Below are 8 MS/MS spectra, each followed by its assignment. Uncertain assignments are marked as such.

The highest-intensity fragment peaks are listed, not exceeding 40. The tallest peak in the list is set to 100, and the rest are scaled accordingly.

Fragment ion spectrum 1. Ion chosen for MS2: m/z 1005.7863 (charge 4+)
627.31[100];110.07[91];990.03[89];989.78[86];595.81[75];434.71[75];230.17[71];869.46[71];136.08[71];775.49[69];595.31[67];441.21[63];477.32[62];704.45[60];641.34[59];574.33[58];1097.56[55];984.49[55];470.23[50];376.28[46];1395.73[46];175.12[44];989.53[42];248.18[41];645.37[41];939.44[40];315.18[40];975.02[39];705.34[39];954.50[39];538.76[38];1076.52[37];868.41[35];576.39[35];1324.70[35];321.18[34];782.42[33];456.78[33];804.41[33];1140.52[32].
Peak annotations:
  376.28 y1 +K(tmt)
  477.32 y2 +T
  576.39 y3 +V
  704.45 y4 +Q
  775.49 y5 +A
  456.78 y6(2+) +H
  954.50 b12(2+)
  1076.52 b14-NH3(2+)
  110.07 imm H
  136.08 imm Y
  230.17 tag ion
Peptide: (tmt)-C(cam)VFALREENK(tmt)SDM(ox)NTVLNYIFSHAQVTK(tmt) picked at isotope +2
Confidence: 0.80

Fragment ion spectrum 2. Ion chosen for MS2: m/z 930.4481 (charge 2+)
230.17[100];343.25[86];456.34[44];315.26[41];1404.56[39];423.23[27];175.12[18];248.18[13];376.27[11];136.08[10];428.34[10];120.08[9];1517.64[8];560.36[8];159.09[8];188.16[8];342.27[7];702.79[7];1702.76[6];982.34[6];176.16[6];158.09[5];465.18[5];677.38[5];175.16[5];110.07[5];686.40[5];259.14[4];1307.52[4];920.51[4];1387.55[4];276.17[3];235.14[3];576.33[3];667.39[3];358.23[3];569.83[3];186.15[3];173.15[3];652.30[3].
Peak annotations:
  175.12 y1 +R
  276.17 y2 +T
  423.23 y3 +F
  652.30 y6 +GGD
  1307.52 y11
  1404.56 y12 +P
  702.79 y12(2+)
  1517.64 y13 +I
  343.25 b1 +(tmt)-I
  456.34 b2 +I
  920.51 b6
  158.09 y1-NH3
  259.14 y2-NH3
  1387.55 y12-NH3
  315.26 a1
  428.34 a2
  465.18 int(PGFM(diox))
  120.08 imm F
  230.17 tag ion
Peptide: (tmt)-IIPGFM(diox)C(cam)QGGDFTR
Confidence: 0.90
Modifications: a TMT 6/10/11-plex tag on the N-terminus, dioxidation on M6 and carbamidomethylation on C7 | Monoisotopic mass: 1858.8909 Da | Mass error: -5.0 ppm | Bonds covered: 8 of 13 | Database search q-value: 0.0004 | From protein: Peptidyl-prolyl cis-trans isomerase A (Ppia, P17742) | Residues: 56-69 | Organism: Mus musculus

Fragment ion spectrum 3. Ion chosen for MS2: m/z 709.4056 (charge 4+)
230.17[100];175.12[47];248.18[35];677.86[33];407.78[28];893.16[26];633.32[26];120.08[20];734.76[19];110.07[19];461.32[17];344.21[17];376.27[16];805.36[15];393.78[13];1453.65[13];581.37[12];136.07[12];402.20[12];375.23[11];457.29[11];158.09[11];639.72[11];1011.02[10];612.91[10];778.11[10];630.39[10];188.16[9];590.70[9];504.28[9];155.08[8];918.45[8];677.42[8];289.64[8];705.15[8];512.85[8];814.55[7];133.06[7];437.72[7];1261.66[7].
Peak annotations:
  175.12 y1 +R
  375.23 y3 +TV
  504.28 y4 +E
  633.32 y5 +E
  805.36 y7 +GD
  918.45 y8 +L
  1453.65 y12
  1011.02 y15(2+) +PIK(tmt)
  344.21 b1 +(tmt)-N
  457.29 b2 +L
  814.55 b3 +K(tmt)
  407.78 b3(2+)
  512.85 b5(2+) +PI
  461.32 b6(3+) +K(tmt)
  590.70 b9(3+) +P(ox)M(ox)Q
  639.72 b10(3+) +F
  677.42 b11(3+) +L
  734.76 b13(3+) +GD
  158.09 y1-NH3
  705.15 parent-NH3(4+)
  120.08 imm F
  230.17 tag ion
Peptide: (tmt)-NLK(tmt)PIK(tmt)P(ox)M(ox)QFLGDEETVR
Confidence: 0.70

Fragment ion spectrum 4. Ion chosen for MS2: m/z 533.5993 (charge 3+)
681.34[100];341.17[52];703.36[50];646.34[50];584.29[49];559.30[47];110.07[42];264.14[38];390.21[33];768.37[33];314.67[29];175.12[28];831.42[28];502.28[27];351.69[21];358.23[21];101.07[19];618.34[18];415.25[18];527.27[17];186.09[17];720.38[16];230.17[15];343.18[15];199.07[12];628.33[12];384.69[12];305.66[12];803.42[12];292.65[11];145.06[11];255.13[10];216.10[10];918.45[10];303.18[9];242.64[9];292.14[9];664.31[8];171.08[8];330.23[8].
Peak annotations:
  175.12 y1 +R
  303.18 y2 +Q
  390.21 y3 +S
  527.27 y4 +H
  264.14 y4(2+)
  584.29 y5 +G
  292.65 y5(2+)
  681.34 y6 +P
  341.17 y6(2+)
  768.37 y7 +S
  384.69 y7(2+)
  358.23 b1 +(tmt)-Q
  415.25 b2 +G
  502.28 b3 +S
  559.30 b4 +G
  646.34 b5 +S
  703.36 b6 +G
  831.42 b7 +Q
  918.45 b8 +S
  255.13 y4-H2O(2+)
  664.31 y6-NH3
  628.33 b5-H2O
  330.23 a1
  618.34 a5
  803.42 a7
  145.06 int(GS)
  186.09 int(GQ)
  216.10 int(QS)
  292.14 int(PGH)
  101.07 imm Q
  110.07 imm H
  230.17 tag ion
Peptide: (tmt)-QGSGSGQSPGHSQR
Confidence: 0.75

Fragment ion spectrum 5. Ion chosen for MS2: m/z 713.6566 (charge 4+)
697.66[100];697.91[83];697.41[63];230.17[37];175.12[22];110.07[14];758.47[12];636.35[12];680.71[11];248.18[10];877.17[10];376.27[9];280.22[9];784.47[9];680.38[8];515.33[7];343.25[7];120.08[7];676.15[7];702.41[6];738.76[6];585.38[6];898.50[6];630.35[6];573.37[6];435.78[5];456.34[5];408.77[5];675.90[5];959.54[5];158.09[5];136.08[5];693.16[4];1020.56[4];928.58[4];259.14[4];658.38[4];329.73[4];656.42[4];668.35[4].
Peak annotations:
  175.12 y1 +R
  573.37 y5
  702.41 y6 +E
  928.58 y8 +LI
  758.47 y11(2+) +EK(tmt)T
  329.73 b2(2+) +(tmt)-K(tmt)A
  668.35 b9(2+)
  158.09 y1-NH3
  259.14 y2-NH3
  697.41 parent-CH4SO(4+)
  230.17 tag ion
  697.66 parent-CH4SO(4+) iso1
  697.91 parent-CH4SO(4+) iso2
Peptide: (tmt)-K(tmt)AM(ox)EGAGTDEK(tmt)TLIEILATR picked at isotope +1
Confidence: 0.90
Modifications: a TMT 6/10/11-plex tag on the N-terminus, a TMT 6/10/11-plex tag on K1, oxidation on M3 and a TMT 6/10/11-plex tag on K11 | Monoisotopic mass: 2849.6141 Da | Bonds covered: 6 of 19 | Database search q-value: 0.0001

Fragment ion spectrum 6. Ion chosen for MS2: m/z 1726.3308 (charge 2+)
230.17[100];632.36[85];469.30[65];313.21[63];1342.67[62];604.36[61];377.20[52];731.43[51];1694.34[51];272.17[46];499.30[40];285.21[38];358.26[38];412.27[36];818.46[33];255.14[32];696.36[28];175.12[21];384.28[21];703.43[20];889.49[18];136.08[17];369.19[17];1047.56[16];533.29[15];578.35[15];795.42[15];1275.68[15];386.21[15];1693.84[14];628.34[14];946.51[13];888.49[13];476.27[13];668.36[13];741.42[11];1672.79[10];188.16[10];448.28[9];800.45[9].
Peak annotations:
  175.12 y1 +R
  272.17 y2 +P
  386.21 y3 +N
  499.30 y4 +L
  628.34 y5 +E
  741.42 y6 +L
  888.49 y7 +F
  1342.67 y11
  1672.79 y14 +SQD
  377.20 b1 +(tmt)-M(ox)
  476.27 b2 +V
  533.29 b3 +G
  696.36 b4 +Y
  795.42 b5 +V
  255.14 y2-NH3
  369.19 y3-NH3
  412.27 b2-CH4SO
  469.30 b3-CH4SO
  632.36 b4-CH4SO
  731.43 b5-CH4SO
  818.46 b6-CH4SO
  889.49 b7-CH4SO
  946.51 b8-CH4SO
  1047.56 b9-CH4SO
  1275.68 b11-CH4SO
  448.28 a2
  668.36 a4
  1693.84 parent-CH4SO(2+)
  136.08 imm Y
  230.17 tag ion
  1694.34 parent-CH4SO(2+) iso1
Peptide: (tmt)-M(ox)VGYVSAGTVEYLYSQDGSFYFLELNPR picked at isotope +1
Confidence: 0.95
Modifications: a TMT 6/10/11-plex tag on the N-terminus and oxidation on M1 | Monoisotopic mass: 3449.6692 Da | Bonds covered: 14 of 27 | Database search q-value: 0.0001 | From protein: Acetyl-CoA carboxylase 1 (Acaca, Q5SWU9) | Residues: 413-440 | Organism: Mus musculus

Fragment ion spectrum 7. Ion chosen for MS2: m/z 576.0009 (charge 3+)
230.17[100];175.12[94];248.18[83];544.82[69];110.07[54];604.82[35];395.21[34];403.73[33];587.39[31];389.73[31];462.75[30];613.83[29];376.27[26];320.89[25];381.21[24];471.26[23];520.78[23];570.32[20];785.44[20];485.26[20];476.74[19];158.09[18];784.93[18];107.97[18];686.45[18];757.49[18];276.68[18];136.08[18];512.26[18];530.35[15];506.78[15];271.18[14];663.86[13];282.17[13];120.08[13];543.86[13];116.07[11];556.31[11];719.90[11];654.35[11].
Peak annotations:
  175.12 y1 +R
  587.39 y5
  686.45 y6 +V
  757.49 y7 +A
  403.73 b4(2+)
  485.26 b5(2+) +Y
  520.78 b6(2+) +A
  613.83 b8(2+) +VS
  719.90 b10(2+) +VL
  158.09 y1-NH3
  271.18 y2-NH3
  282.17 b2-NH3(2+)
  395.21 b4-NH3(2+)
  476.74 b5-NH3(2+)
  512.26 b6-NH3(2+)
  604.82 b8-H2O(2+)
  654.35 b9-H2O(2+)
  570.32 parent-NH3(3+)
  110.07 imm H
  136.08 imm Y
  230.17 tag ion
Peptide: (tmt)-RH(cam)PEYAVSVLLR
Confidence: 0.65

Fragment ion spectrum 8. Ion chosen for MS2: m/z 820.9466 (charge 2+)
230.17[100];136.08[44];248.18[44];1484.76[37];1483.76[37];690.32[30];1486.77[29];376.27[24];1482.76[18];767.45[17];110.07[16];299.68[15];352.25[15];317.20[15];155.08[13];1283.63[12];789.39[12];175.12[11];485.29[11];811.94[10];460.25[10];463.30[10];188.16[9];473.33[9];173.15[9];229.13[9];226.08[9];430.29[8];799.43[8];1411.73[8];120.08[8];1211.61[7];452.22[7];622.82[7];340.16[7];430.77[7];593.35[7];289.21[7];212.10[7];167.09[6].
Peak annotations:
  376.27 y1 +K(tmt)
  463.30 y2 +S
  1211.61 y8
  317.20 b1 +(tmt)-S
  430.29 b2 +I
  593.35 b3 +Y
  289.21 a1
  811.94 parent-H2O(2+)
  136.08 imm Y
  230.17 tag ion
Peptide: (tmt)-SIYYITGESK(tmt) with a sodium ion in place of a proton (+21.982 Da); the site is not settled
Confidence: 0.65

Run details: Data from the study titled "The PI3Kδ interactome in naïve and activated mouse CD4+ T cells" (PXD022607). Species: Mus musculus. Digestion of the proteins employed trypsin. Note that the data were acquired on Q Exactive Plus with HCD fragmentation.